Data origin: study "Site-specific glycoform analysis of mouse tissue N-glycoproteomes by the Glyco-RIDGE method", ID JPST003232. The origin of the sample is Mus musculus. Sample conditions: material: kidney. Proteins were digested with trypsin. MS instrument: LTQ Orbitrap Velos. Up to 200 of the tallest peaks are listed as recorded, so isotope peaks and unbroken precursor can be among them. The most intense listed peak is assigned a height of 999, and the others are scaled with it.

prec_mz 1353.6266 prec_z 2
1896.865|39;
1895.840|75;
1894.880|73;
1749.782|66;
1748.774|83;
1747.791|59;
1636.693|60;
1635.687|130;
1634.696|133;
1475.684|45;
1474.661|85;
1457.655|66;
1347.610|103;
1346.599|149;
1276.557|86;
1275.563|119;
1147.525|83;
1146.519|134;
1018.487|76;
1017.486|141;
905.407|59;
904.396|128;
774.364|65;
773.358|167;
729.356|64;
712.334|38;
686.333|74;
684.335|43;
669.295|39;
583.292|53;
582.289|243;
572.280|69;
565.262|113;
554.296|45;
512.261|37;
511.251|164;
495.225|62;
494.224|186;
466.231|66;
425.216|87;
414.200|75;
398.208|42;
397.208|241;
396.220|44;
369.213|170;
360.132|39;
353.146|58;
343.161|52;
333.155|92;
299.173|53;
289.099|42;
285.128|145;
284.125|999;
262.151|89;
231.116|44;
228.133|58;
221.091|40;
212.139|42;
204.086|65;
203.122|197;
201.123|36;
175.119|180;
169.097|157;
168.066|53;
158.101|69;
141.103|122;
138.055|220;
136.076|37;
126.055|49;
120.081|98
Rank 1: MVPADLNAFLC[Carbamidomethyl]QAEELMSNFYSR
Confidence in the match: confident
Mods: carbamidomethylation on C11; Formula: C118H180N30O37S3; Bond coverage: 16 of 22; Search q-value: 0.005; Taxon: Mus musculus
Peaks accounted for: 175.119 y1, 262.151 y2, 425.216 y3, 572.280 y4, 686.333 y5, 773.358 y6, 904.396 y7, 1017.486 y8, 1146.519 y9, 1275.563 y10, 1346.599 y11, 1474.661 y12, 1634.696 y13, 1747.791 y14, 1894.880 y15, 231.116 b2, 669.295 y5-NH3, 1457.655 y12-NH3, 203.122 a2, 284.125 internal PAD, 299.173 internal LNA, 333.155 internal NAF, 343.161 internal DLN, 360.132 internal C[Carbamidomethyl]QA, 397.208 internal PADL, 414.200 internal ADLN, 511.251 internal PADLN, 582.289 internal PADLNA, 120.081 imm(F), 136.076 imm(Y), 285.128 internal PAD 13C, 398.208 internal PADL 13C, 583.292 internal PADLNA 13C, 774.364 y6 13C, 905.407 y7 13C, 1018.487 y8 13C, 1147.525 y9 13C, 1276.557 y10 13C, 1347.610 y11 13C, 1635.687 y13 13C, 1636.693 y13 13C2